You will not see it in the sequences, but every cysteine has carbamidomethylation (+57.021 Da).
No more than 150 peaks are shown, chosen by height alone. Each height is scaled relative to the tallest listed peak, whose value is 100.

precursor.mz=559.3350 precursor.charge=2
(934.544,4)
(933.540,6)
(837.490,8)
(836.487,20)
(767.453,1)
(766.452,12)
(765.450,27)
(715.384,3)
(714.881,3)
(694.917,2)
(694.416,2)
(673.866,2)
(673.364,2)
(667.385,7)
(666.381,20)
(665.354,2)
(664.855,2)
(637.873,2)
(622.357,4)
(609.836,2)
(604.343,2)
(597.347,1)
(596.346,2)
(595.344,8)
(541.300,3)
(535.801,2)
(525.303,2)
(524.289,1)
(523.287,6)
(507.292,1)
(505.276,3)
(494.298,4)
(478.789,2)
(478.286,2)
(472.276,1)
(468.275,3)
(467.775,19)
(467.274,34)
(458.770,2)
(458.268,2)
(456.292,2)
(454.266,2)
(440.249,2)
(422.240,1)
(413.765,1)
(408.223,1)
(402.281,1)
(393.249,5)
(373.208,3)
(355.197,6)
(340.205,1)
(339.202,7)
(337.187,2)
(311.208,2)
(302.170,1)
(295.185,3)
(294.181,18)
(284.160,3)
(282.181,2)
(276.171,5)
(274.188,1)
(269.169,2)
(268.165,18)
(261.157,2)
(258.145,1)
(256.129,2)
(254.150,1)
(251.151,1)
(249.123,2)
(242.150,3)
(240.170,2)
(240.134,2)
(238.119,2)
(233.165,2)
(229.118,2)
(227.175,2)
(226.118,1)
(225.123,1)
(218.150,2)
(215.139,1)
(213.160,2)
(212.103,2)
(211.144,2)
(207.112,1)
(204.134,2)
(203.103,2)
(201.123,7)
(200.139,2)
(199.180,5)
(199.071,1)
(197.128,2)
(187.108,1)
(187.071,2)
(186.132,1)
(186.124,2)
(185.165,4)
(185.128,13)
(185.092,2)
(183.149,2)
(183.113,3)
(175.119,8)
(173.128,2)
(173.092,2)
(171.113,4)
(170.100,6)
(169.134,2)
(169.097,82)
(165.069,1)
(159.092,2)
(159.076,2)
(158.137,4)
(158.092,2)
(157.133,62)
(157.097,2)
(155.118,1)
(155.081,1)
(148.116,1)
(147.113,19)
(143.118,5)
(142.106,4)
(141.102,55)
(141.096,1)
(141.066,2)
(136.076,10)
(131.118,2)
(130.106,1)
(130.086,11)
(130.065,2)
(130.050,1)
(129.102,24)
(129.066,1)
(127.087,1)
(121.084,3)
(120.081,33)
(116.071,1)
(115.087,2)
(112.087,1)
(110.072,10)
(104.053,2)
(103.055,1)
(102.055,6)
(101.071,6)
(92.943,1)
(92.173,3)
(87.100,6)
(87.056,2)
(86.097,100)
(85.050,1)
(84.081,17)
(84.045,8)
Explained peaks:
- y1 +K, 147.113
- y2 +F, 294.181
- y3 +V, 393.249
- y4 +T, 494.298
- y5 +T, 595.344
- y6 +A, 666.381
- y7 +V, 765.450
- y8 +A, 836.487
- y9 +P, 933.540
- y9^2, 467.274
- b2 +AI, 185.128
- b3 +P, 282.181
- y1-18, 129.102
- y1-17, 130.086
- y2-18, 276.171
- y9-18^2, 458.268
- a2, 157.133
- internal PA-28, 141.102
- internal AV-28, 143.118
- internal AT-18, 155.081
- internal PA, 169.097
- internal AV, 171.113
- internal AT, 173.092
- internal TV-28, 173.128
- internal TV-18, 183.113
- internal IP-28, 183.149
- internal TT-18, 185.092
- internal TV, 201.123
- internal TT, 203.103
- internal IP, 211.144
- internal AVA, 242.150
- internal PAV, 268.165
- internal TTV-18, 284.160
- internal TTV, 302.170
- internal PAVA, 339.202
- internal VATT, 373.208
- internal PAVAT, 440.249
- internal PAVATT, 541.300
- imm. K-17, 84.081
- imm. L/I, 86.097
- imm. F, 120.081
- imm. L/I+i, 87.100
- imm. F+i, 121.084
- internal PA-28+i, 142.106
- y1+i, 148.116
- a2+i, 158.137
- internal PA+i, 170.100
- b2+i, 186.132
- internal PAV+i, 269.169
- y2+i, 295.185
- internal PAVA+i, 340.205
- y9-18^2+i, 458.770
- y9^2+i, 467.775
- y9^2+2i, 468.275
- y5+i, 596.346
- y5+2i, 597.347
- y6+i, 667.385
- y7+i, 766.452
- y7+2i, 767.453
- y8+i, 837.490
- y9+i, 934.544
Likeliest peptide: AIPAVATTVFK
Certainty: 0.99
Mods: none | Error: +1.0 ppm | Share of listed intensity explained: 78% | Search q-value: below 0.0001 | Observed mass: 1116.655 Da

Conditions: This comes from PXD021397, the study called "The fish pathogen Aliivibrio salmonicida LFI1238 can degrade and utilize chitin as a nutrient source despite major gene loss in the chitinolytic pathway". The specimen is from Aliivibrio salmonicida LFI1238. Experimental condition: strain: LFI1238; medium: minimal medium with 1% beta-chitin as sole carbon source; time: mid-exponential phase. Digestion protease: trypsin. Fragmentation: HCD; instrument: Q Exactive.